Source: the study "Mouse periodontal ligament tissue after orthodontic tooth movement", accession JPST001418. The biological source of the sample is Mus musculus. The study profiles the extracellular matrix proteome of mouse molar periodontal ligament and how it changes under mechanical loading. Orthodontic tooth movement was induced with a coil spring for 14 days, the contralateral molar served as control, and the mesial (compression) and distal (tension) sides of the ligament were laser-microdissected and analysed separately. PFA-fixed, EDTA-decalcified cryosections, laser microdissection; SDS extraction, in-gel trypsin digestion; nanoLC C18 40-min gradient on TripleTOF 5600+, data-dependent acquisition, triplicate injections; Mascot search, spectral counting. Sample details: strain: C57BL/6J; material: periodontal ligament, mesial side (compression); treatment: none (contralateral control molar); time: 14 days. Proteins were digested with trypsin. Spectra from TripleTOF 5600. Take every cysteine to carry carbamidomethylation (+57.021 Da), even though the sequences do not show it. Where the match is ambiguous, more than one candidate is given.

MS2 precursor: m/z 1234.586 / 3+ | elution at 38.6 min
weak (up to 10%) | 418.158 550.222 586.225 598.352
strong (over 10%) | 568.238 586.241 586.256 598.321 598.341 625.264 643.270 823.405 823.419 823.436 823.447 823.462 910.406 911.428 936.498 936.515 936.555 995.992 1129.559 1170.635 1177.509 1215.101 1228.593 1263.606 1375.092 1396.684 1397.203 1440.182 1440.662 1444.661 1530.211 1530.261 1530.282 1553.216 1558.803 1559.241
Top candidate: TGDSGPAGPP[Oxidation]GPP[Oxidation]GPP[Oxidation]GP[Oxidation]PGPPSGGYDFSFLPQPPQEK
Probability: 15%
Runners-up: TGDSGPAGPP[Oxidation]GPP[Oxidation]GP[Oxidation]PGPP[Oxidation]GPPSGGYDFSFLPQPPQEK 15%; something unlisted 70%
Peaks accounted for (first sequence): b5 = 418.158, b7-H2O = 568.238, b7 = 586.241, y5 = 598.321, b8-H2O = 625.264, b8 = 643.270, y7 = 823.436, b11 = 910.406, y8 = 936.515, y18++ = 995.992, y21++ = 1129.559, y10 = 1170.635, b14 = 1177.509, precursor-H2O+++ = 1228.593, y27++ = 1396.684, b17 = 1444.661, y30++ = 1530.211